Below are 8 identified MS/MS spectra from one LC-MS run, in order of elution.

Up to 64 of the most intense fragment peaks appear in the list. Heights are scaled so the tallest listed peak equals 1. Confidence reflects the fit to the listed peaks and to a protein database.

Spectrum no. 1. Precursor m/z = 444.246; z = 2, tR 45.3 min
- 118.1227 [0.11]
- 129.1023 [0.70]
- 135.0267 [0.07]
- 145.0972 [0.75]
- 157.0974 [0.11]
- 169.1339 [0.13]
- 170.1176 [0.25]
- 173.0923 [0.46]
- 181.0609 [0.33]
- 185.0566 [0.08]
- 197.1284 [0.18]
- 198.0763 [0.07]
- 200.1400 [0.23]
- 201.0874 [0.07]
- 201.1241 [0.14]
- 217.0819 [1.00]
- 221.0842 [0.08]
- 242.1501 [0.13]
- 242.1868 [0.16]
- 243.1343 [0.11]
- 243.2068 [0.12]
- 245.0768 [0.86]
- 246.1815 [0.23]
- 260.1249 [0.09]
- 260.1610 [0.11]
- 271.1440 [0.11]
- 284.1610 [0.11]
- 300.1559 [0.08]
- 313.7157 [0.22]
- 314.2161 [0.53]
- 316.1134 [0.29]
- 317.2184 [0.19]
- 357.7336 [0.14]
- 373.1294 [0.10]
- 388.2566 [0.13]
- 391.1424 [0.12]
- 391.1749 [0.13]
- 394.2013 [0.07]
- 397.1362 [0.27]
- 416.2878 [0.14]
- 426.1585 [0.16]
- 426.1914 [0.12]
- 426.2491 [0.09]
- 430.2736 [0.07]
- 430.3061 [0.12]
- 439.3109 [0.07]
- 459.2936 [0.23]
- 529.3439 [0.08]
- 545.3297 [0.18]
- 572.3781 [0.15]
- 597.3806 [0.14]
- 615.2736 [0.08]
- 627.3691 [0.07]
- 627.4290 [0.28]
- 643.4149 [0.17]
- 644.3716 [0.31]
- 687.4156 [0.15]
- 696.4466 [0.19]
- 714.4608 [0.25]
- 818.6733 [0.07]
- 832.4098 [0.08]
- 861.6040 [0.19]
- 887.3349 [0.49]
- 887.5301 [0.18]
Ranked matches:
#1 DEAIAKQL (confident, 99%)
Precursor neutral mass: 886.477 Da
Fragment matches: 260.1610 is y2, 388.2566 is y3, 459.2936 is y4, 572.3781 is y5, 643.4149 is y6, 245.0768 is b2, 316.1134 is b3, 242.1501 is y2-H2O, 243.1343 is y2-NH3, 217.0819 is a2

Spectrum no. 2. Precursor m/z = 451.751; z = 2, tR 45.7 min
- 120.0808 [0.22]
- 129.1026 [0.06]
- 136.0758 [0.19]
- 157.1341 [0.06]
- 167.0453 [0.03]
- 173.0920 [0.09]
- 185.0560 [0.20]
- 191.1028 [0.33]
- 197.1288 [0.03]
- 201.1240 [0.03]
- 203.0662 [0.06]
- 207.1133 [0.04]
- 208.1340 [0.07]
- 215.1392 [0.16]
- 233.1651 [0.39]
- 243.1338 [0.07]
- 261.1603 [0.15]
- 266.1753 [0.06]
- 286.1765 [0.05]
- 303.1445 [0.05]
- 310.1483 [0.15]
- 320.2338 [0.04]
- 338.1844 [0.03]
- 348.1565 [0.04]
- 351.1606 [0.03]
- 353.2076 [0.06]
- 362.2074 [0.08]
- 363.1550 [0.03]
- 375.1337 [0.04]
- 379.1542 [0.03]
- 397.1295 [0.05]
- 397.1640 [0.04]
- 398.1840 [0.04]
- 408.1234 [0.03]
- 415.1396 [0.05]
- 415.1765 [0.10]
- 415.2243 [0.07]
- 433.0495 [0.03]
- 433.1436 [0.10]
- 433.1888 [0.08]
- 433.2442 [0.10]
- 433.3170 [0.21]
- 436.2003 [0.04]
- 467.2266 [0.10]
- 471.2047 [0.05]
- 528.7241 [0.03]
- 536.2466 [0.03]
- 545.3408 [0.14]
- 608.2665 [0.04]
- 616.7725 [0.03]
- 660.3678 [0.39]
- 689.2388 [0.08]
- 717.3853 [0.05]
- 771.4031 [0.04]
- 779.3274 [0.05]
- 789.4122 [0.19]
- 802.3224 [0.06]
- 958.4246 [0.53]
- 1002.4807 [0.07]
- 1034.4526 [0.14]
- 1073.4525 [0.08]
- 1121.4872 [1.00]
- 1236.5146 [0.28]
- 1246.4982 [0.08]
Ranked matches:
#1 LEDSARVL (fairly confident, 90%)
Precursor neutral mass: 901.487 Da
Fragment matches: 545.3408 is y5, 660.3678 is y6, 789.4122 is y7, 243.1338 is b2, 771.4031 is b7, 215.1392 is a2

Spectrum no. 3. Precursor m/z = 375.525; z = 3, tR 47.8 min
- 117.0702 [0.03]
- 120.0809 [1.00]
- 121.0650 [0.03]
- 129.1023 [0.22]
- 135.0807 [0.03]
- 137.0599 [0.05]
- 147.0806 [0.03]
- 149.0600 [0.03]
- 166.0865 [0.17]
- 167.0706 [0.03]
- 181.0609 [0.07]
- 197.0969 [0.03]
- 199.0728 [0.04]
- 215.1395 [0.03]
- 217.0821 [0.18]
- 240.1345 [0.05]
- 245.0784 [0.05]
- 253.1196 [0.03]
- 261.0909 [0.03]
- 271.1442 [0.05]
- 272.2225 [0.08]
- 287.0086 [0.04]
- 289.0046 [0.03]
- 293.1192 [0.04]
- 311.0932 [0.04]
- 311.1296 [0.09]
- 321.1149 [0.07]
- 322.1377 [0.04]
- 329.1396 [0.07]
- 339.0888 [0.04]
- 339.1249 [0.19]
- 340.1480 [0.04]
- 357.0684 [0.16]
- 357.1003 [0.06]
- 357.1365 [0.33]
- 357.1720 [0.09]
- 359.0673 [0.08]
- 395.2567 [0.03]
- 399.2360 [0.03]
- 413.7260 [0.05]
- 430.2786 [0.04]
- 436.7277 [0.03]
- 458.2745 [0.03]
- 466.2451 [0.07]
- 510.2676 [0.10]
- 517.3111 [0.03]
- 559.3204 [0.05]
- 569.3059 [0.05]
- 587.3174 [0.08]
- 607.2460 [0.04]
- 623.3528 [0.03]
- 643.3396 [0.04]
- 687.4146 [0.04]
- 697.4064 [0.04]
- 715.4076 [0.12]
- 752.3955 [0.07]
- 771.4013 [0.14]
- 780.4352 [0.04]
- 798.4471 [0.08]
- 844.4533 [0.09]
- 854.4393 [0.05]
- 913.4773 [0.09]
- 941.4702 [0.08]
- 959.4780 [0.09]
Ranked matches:
#1 DEKELRTSF (confident, 99%)
Precursor neutral mass: 1123.553 Da
Fragment matches: 166.0865 is y1, 253.1196 is y2, 510.2676 is y4, 623.3528 is y5, 752.3955 is y6, 245.0784 is b2, 771.4013 is b6, 436.7277 is b7++, 959.4780 is b8, 854.4393 is b7-H2O, 941.4702 is b8-H2O, 217.0821 is a2, 399.2360 is internal ELR, 458.2745 is internal LRTS, 120.0809 is F immonium

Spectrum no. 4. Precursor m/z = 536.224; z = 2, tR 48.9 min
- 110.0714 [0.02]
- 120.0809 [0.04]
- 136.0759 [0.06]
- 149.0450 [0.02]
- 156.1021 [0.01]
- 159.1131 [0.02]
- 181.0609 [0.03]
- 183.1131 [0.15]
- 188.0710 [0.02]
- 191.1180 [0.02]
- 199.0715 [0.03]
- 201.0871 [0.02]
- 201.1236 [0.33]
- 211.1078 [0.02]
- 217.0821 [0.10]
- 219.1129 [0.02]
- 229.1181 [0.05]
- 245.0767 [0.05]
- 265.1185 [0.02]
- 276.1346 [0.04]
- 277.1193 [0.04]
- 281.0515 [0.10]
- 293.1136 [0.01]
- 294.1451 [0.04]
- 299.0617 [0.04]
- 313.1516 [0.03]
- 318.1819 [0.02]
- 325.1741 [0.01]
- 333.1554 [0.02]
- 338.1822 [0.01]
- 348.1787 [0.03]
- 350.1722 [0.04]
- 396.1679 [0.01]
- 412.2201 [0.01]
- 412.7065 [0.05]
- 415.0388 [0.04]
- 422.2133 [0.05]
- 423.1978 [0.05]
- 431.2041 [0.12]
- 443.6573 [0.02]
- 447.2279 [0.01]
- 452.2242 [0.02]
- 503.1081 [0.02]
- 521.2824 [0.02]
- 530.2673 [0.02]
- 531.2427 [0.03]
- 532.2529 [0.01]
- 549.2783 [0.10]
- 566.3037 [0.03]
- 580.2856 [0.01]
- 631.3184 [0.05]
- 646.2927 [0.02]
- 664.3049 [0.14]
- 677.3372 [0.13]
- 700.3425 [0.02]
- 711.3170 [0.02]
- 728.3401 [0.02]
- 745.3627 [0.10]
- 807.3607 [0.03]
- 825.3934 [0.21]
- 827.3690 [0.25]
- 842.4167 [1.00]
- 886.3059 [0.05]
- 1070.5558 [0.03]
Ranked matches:
#1 DEYESRSW (fairly confident, 90%)
Precursor neutral mass: 1070.433 Da
Fragment matches: 664.3049 is y5, 827.3690 is y6, 245.0767 is b2, 431.2041 is y3-NH3, 646.2927 is y5-H2O, 217.0821 is a2, 136.0759 is Y immonium

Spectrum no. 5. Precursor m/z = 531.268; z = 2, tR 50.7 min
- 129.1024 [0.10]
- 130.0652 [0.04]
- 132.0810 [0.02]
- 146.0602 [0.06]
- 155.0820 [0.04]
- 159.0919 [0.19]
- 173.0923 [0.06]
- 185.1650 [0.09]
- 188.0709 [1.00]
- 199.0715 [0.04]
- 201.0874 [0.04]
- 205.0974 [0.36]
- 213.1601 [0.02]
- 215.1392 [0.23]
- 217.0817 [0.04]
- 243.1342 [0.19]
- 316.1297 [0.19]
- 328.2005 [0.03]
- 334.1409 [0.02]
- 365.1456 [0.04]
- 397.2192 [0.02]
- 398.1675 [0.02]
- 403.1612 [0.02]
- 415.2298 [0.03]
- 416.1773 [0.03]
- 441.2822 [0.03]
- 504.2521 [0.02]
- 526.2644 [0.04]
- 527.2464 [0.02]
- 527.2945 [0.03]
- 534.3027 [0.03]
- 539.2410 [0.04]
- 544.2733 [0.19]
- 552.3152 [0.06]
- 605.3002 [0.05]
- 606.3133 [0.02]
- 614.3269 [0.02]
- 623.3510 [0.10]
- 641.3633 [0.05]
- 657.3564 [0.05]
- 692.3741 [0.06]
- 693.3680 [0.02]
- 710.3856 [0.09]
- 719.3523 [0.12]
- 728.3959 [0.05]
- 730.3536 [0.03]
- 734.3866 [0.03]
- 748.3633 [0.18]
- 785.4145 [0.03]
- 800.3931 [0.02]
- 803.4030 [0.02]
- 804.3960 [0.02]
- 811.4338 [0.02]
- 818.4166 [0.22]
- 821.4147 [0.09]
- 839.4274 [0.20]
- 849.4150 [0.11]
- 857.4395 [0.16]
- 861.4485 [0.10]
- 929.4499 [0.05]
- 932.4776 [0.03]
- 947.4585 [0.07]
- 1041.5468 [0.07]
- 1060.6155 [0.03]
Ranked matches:
#1 EAIKQASEW (confident, 99%)
Precursor neutral mass: 1060.521 Da
Fragment matches: 205.0974 is y1, 334.1409 is y2, 748.3633 is y6, 861.4485 is y7, 932.4776 is y8, 201.0874 is b2, 641.3633 is b6, 728.3959 is b7, 857.4395 is b8, 316.1297 is y2-H2O, 403.1612 is y3-H2O, 730.3536 is y6-H2O, 552.3152 is b5-H2O, 623.3510 is b6-H2O, 710.3856 is b7-H2O, 839.4274 is b8-H2O, 173.0923 is a2, 328.2005 is internal KQA, 415.2298 is internal KQAS, 416.1773 is internal QASE, 441.2822 is internal AIKQ, 159.0919 is W immonium

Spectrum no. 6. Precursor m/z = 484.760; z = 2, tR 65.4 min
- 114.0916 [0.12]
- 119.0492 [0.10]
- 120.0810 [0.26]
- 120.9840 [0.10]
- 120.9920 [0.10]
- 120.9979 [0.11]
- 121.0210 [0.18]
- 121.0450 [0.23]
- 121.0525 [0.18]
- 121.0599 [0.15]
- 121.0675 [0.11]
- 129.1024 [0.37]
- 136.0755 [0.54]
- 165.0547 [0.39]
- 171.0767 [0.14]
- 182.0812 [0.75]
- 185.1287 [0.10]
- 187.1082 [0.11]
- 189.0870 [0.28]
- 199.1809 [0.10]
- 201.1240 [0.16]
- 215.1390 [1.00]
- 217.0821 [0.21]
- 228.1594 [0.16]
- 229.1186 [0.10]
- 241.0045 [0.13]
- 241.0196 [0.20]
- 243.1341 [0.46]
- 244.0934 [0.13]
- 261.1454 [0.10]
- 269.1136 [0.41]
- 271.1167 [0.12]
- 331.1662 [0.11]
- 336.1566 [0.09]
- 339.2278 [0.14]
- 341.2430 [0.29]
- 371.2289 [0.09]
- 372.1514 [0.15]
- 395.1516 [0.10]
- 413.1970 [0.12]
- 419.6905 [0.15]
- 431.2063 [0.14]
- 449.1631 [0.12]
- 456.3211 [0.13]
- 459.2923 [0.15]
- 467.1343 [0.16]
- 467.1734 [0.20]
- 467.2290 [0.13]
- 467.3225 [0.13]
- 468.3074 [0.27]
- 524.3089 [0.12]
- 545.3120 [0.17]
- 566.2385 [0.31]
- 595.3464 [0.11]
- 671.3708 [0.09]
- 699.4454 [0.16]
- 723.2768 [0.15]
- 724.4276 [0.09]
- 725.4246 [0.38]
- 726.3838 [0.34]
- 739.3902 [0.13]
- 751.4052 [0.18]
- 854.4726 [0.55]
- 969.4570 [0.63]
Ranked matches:
#1 IEMATKLY (confident, 98%)
Precursor neutral mass: 967.505 Da
Fragment matches: 182.0812 is y1, 524.3089 is y4, 595.3464 is y5, 726.3838 is y6, 243.1341 is b2, 215.1390 is a2, 136.0755 is Y immonium

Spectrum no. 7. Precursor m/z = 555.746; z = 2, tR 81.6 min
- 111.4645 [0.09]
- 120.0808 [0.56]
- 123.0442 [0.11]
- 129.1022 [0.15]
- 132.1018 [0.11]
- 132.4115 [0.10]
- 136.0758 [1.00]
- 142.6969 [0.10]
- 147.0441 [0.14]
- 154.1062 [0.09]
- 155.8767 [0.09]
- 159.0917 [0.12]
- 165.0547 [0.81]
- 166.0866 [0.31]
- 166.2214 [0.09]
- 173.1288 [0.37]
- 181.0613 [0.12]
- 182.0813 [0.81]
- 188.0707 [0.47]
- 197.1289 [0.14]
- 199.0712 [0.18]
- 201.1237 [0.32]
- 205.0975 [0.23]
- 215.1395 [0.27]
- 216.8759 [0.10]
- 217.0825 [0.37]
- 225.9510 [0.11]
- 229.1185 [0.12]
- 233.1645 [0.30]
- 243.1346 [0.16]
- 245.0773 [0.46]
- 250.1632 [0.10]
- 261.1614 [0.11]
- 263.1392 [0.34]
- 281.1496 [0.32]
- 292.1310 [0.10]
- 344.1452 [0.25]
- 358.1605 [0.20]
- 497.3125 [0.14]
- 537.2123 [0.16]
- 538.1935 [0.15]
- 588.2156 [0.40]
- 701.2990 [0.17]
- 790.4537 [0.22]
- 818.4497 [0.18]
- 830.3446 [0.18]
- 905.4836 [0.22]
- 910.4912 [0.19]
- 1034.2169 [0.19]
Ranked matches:
#1 DEVDEIEVY (fairly confident, 90%)
Precursor neutral mass: 1109.477 Da
Fragment matches: 182.0813 is y1, 281.1496 is y2, 245.0773 is b2, 344.1452 is b3, 588.2156 is b5, 701.2990 is b6, 830.3446 is b7, 263.1392 is y2-H2O, 217.0825 is a2, 358.1605 is internal DEI, 136.0758 is Y immonium

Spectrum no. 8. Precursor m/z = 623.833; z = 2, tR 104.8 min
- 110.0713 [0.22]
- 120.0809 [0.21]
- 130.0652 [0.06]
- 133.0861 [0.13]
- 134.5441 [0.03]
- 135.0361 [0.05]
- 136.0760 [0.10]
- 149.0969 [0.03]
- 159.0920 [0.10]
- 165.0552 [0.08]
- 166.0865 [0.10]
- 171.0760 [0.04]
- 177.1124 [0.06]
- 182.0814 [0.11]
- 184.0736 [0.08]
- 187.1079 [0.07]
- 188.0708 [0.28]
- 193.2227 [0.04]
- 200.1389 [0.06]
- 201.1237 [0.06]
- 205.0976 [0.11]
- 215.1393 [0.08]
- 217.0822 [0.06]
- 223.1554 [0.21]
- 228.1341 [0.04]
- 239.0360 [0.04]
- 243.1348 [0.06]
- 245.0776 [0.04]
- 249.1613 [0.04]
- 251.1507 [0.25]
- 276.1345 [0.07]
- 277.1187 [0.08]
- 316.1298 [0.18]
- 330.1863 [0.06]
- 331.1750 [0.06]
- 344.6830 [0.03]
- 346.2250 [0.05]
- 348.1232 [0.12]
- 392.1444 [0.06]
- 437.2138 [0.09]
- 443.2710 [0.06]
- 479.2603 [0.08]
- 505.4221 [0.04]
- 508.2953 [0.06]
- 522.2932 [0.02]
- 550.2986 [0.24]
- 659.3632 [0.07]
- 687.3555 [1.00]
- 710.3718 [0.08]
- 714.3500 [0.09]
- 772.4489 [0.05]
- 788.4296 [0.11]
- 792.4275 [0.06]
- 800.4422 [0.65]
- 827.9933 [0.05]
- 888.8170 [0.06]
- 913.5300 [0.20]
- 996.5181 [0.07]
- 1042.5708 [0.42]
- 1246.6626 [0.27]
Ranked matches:
#1 HLLDAHILEW (confident, 99%)
Precursor neutral mass: 1245.651 Da
Fragment matches: 205.0976 is y1, 996.5181 is y8, 251.1507 is b2, 479.2603 is b4, 550.2986 is b5, 687.3555 is b6, 800.4422 is b7, 913.5300 is b8, 1042.5708 is b9, 316.1298 is y2-H2O, 346.2250 is b3-H2O, 223.1554 is a2, 659.3632 is a6, 772.4489 is a7, 1246.6626 is p, 215.1393 is internal LE-CO, 243.1348 is internal LE, 437.2138 is internal LDAH, 110.0713 is H immonium, 159.0920 is W immonium

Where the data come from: Organism of origin: Homo sapiens. Recorded for this sample: material: primary tumor tissue (large intestine); clinical group: colorectal adenocarcinoma; extract: HLA class I peptides (W6/32 immunoprecipitation). A protease was not used on the sample before the peptides were measured. Instrument = Orbitrap Ascend.